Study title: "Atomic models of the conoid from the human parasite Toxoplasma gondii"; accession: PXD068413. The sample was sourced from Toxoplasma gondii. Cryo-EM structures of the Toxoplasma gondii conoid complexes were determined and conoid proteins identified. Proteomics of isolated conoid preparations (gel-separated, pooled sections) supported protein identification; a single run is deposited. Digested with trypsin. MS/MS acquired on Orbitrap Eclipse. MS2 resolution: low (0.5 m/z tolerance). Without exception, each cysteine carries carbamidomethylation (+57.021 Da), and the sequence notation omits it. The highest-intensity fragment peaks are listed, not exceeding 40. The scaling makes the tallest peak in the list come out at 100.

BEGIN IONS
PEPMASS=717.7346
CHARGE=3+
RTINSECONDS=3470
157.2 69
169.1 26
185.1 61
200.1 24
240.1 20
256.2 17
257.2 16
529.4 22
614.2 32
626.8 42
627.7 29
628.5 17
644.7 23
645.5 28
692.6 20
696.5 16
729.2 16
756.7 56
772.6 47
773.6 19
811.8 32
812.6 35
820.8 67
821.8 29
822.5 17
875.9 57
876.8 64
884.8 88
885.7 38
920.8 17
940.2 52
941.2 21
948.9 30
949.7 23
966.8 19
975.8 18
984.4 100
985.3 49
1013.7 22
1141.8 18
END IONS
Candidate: ALAQQQEQLQLKQDLLQR (confidence 99%)
PTMs: none | Theoretical neutral mass: 2150.1808 Da | Precursor mass error: +0.6 ppm | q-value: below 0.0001 | Protein: Uncharacterized protein (TGME49_202220, S8F387) | Protein's organism: Toxoplasma gondii | Observed mass: 2150.182 Da | Stretches of unproven order: A1-L2, E7-L9, L15-R18
Explained peaks: 529.4 y4; 644.7 y5; 772.6 y6; 1013.7 y8; 1141.8 y9; 756.7 y12^2; 820.8 y13^2; 884.8 y14^2; 948.9 y15^2; 984.4 y16^2; 185.1 b2; 256.2 b3; 626.8 b11^2; 157.2 a2 or y1-18; 811.8 b14^2 or y13-18^2; 773.6 y6+i